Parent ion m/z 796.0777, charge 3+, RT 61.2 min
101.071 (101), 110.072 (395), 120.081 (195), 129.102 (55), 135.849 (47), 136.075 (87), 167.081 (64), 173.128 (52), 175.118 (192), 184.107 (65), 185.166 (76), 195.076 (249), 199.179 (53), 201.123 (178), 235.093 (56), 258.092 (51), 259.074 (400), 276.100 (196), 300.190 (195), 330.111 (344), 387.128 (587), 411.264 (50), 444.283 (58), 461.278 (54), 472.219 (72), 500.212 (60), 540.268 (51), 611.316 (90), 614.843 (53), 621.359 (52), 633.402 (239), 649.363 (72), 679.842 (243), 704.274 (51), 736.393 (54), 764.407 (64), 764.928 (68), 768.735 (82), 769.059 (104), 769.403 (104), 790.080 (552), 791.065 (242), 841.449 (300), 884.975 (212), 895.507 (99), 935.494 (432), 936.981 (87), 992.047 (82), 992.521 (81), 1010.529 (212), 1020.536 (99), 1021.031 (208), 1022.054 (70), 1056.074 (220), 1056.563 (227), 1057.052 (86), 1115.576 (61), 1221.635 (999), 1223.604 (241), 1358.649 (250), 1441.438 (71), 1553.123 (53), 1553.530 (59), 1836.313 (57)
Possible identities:
  QM[Oxidation]AGITSPLLHPNDFDFVVIR (99%)
PTMs: oxidation on M2; Calculated monoisotopic mass: 2385.2151 Da; Mass error: -1.6 ppm; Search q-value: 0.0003; Protein: Probable tartrate dehydrogenase/decarboxylase (ycsA, P42958); Precursor neutral mass: 2385.211 Da
Interpreted peaks: y1 +R 175.12 | y5 633.40 | y7 +FD 895.51 | y8 +D 1010.53 | y10 +PN 1221.64 | y10^2 611.32 | y11^2 +H 679.84 | y12^2 +L 736.39 | y14^2 +PL 841.45 | y15^2 +S 884.98 | y16^2 +T 935.49 | y17^2 +I 992.05 | y18^2 +G 1020.54 | y19^2 +A 1056.07 | b2 +QM[Oxidation] 276.10 | y8-H2O 992.52 | b2-H2O 258.09 | b2-NH3 259.07 | b3-NH3 330.11 | b4-NH3 387.13 | b5-NH3 500.21 | a1 101.07 | precursor-H2O^3 790.08 | immonium H 110.07 | immonium F 120.08 | y18^2+i 1021.03

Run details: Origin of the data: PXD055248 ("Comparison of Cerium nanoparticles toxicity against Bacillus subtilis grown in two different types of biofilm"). The sample was obtained from Bacillus subtilis. Cell pellets lysed in urea/CTAB buffer, proteins embedded in photopolymerised polyacrylamide plugs, reduced, alkylated, in-gel trypsin digestion; nanoLC C18 (nanoACQUITY) coupled to Q Exactive Plus, positive mode, top-10 data-dependent HCD. Conditions of this sample: strain: NCIB3610. Cleavage enzyme: trypsin.